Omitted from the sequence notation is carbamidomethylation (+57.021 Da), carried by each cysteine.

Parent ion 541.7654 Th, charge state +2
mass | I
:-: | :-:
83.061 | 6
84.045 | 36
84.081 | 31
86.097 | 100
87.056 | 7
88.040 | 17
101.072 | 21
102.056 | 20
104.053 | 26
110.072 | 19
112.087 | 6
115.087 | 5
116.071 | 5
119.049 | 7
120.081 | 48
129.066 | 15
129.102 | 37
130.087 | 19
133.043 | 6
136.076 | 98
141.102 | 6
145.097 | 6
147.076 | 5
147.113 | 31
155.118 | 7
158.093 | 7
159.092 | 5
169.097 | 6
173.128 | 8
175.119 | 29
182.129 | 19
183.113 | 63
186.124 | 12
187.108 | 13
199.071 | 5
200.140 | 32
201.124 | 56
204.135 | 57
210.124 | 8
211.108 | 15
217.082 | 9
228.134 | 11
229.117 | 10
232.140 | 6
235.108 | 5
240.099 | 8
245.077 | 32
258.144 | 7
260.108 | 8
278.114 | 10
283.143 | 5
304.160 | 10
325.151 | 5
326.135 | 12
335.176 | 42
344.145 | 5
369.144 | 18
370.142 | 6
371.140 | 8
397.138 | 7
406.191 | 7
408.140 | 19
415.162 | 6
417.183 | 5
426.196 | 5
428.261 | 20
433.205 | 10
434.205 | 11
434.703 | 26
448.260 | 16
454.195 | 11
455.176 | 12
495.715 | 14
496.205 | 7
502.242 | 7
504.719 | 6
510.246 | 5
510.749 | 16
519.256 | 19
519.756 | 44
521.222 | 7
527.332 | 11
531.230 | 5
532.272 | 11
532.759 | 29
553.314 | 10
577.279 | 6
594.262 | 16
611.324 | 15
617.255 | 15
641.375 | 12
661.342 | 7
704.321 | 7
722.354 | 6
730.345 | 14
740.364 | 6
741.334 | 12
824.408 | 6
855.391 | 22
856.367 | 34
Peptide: QVDEYLMGK
Est. probability: 99%
Intensity explained: 49% | Bonds covered: 7 of 8 | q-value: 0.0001 | Residues whose order the peaks leave open: Q1-V2
Assignments:
86.097  imm. L/I
136.076  imm. Y
204.135  y2
335.176  y3
129.102  y1-H2O
84.045  imm. E-H2O
200.140  a2
84.081  imm. K-NH3
147.113  y1
532.759  p-H2O^2+
104.053  imm. M
855.391  y7
101.072  a1
102.056  imm. E
408.140  int DEY
130.087  y1-NH3
88.040  imm. D
448.260  y4
617.255  b5-H2O
211.108  b2-NH3
611.324  y5
730.345  b6-H2O
187.108  y2-NH3
326.135  b3-NH3
186.124  y2-H2O
455.176  b4-NH3
454.195  b4-H2O
228.134  b2
210.124  b2-H2O
521.222  int DEYL
740.364  y6
722.354  y6-H2O
344.145  int VDE
325.151  b3-H2O

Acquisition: The protease here was trypsin. The data were collected using HCD fragmentation.